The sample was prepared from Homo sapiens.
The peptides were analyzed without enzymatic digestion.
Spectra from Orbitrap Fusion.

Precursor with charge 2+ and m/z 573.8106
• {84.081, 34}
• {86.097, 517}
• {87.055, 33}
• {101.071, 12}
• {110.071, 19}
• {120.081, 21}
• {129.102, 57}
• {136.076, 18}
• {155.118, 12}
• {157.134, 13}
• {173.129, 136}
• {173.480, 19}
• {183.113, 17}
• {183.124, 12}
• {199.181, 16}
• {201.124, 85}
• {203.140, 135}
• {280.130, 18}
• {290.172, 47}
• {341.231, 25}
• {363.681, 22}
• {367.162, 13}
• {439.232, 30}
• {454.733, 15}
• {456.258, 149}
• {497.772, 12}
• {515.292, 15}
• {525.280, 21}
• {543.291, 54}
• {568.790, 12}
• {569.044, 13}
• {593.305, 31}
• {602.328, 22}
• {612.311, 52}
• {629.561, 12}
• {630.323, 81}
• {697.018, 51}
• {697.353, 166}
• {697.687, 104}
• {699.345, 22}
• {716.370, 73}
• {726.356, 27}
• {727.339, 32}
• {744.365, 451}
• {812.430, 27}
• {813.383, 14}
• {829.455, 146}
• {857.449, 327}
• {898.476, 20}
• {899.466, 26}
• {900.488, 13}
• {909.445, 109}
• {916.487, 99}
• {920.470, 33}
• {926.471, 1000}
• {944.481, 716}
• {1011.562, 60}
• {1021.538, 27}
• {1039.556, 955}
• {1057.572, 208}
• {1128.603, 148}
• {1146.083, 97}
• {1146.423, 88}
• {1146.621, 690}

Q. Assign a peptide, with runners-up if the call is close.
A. RALDSSNLSLA (secure)

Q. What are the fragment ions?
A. 203.140 [y2], 290.172 [y3], 341.231 [b3], 456.258 [b4], 543.291 [b5], 630.323 [b6], 744.365 [b7], 857.449 [b8], 944.481 [b9], 1057.572 [b10], 439.232 [b4-NH3], 525.280 [b5-H2O], 612.311 [b6-H2O], 726.356 [b7-H2O], 727.339 [b7-NH3], 363.681 [b7-H2O 2+], 926.471 [b9-H2O], 1039.556 [b10-H2O], 515.292 [a5], 602.328 [a6], 716.370 [a7], 829.455 [a8], 916.487 [a9], 1146.621 [parent], 173.129 [int(LS-CO)], 183.113 [int(LS-H2O)], 201.124 [int(LS)], 86.097 [immonium L/I], 87.055 [immonium N]

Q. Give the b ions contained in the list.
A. b3, b4, b5, b6, b7, b8, b9 and b10.

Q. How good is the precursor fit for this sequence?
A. The error is +2.3 ppm, given a calculated m/z of 573.8093.